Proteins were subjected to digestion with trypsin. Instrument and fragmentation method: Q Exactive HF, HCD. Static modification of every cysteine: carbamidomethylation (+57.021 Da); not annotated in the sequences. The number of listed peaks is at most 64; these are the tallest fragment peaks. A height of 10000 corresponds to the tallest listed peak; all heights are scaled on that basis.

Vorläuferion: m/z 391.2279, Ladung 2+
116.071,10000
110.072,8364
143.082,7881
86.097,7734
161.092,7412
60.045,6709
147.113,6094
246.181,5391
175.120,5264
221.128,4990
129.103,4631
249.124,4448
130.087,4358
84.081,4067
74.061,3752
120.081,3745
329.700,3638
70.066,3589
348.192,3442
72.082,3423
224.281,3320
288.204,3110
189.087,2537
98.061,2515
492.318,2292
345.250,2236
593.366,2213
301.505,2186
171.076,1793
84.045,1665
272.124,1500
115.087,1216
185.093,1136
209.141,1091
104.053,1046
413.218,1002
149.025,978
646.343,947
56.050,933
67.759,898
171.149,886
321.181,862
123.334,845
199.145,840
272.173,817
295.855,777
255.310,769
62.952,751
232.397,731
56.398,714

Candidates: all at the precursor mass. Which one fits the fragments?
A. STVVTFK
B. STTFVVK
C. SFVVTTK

B, namely STTFVVK.

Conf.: near certain
Assignments: a_2 (161.092) | a_1 (60.045) | y_1 (147.113) | y_2 (246.181) | y_1-H2O (129.103) | y_1-NH3 (130.087) | imm. K-NH3 (84.081) | imm. T (74.061) | imm. F (120.081) | internal TFV (348.192) | imm. V (72.082) | b_2 (189.087) | y_4 (492.318) | y_3 (345.250) | y_5 (593.366) | b_2-H2O (171.076) | b_3-H2O (272.124)